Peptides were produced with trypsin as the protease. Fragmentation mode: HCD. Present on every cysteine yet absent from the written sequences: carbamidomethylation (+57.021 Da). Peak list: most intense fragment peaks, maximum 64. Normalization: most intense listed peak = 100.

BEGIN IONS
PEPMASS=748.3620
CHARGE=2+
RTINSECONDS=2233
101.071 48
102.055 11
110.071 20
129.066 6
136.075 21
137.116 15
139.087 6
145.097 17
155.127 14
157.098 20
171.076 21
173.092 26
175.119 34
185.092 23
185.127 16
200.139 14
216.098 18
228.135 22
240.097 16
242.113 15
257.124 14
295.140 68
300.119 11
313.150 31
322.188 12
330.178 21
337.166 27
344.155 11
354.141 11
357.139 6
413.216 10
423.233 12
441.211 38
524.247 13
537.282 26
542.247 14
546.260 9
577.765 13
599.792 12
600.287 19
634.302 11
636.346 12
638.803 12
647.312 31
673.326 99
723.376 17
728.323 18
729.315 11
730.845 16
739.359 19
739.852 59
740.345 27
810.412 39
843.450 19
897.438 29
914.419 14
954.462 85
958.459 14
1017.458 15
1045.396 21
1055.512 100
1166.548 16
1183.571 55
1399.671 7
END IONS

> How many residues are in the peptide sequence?
The peptide is 14 residues long.

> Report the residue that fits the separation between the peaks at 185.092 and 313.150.
The gap comes to 128.058. The residue that fits is glutamine (Q), residue mass 128.059.

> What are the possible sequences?
PSQQTGSSSVNTFR
Chance of being right: 99%

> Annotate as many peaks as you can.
{"imm(Q)": 101.071, "a2": 157.098, "y1": 175.119, "b2": 185.092, "SQ internal": 216.098, "QQ internal": 257.124, "b3-H2O": 295.140, "b3": 313.150, "y2": 322.188, "SQQ internal": 344.155, "a4": 413.216, "y3": 423.233, "b4": 441.211, "b5-H2O": 524.247, "y4": 537.282, "y5": 636.346, "y12-H2O 2+": 647.312, "y6": 723.376, "parent-H2O 2+": 739.359, "parent-NH3 2+": 739.852, "y7": 810.412, "y8": 897.438, "y9": 954.462, "y10": 1055.512, "y11-NH3": 1166.548, "y11": 1183.571}

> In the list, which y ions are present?
y1, y2, y3, y4, y5, y6, y7, y8, y9, y10 and y11.

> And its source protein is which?
Peroxisomal membrane protein PEX13 (PEX13, Q92968), residues 59 to 72.